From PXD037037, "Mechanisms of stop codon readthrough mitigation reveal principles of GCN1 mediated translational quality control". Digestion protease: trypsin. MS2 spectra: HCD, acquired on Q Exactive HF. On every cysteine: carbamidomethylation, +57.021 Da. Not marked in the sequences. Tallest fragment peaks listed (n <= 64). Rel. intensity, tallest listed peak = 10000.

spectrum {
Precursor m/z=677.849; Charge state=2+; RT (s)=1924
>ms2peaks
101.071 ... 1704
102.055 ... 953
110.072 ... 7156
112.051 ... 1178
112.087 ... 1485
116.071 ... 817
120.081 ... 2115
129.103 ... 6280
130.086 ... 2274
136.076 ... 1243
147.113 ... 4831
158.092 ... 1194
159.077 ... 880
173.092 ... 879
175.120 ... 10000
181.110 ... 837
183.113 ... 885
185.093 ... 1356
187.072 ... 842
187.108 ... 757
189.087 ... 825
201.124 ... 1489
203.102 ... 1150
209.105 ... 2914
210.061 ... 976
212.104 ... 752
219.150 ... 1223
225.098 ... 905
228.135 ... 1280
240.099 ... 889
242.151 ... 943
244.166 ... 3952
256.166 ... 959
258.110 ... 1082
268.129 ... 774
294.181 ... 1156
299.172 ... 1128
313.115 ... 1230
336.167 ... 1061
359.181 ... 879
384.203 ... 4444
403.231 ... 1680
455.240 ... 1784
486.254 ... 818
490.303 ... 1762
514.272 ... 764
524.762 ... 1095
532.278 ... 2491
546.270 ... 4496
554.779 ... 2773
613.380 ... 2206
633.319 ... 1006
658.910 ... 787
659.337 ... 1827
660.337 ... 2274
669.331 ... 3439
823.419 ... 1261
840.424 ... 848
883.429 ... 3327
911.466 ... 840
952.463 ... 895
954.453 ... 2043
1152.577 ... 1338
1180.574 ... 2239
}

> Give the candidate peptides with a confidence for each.
FVHAPRDEVER
Probability: 99%
Close rivals: nothing close

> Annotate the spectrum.
175.120 is y1+, 403.231 is y3+, 532.278 is y4+, 486.254 is y8++, 554.779 is y9++, 384.203 is b3+, 455.240 is b4+, 823.419 is b7+, 952.463 is b8+, 1180.574 is b10+, 158.092 is y1-NH3+, 883.429 is y7-NH3+, 954.453 is y8-NH3+, 546.270 is y9-NH3++, 219.150 is a2+, 1152.577 is a10+, 669.331 is prec-NH3++, 181.110 is int(HA-CO), 209.105 is int(HA), 102.055 is immonium E, 110.072 is immonium H, 112.087 is immonium R-NH3, 120.081 is immonium F

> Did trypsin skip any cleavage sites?
n = 1; after R6.

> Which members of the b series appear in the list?
b3, b4, b7, b8 and b10.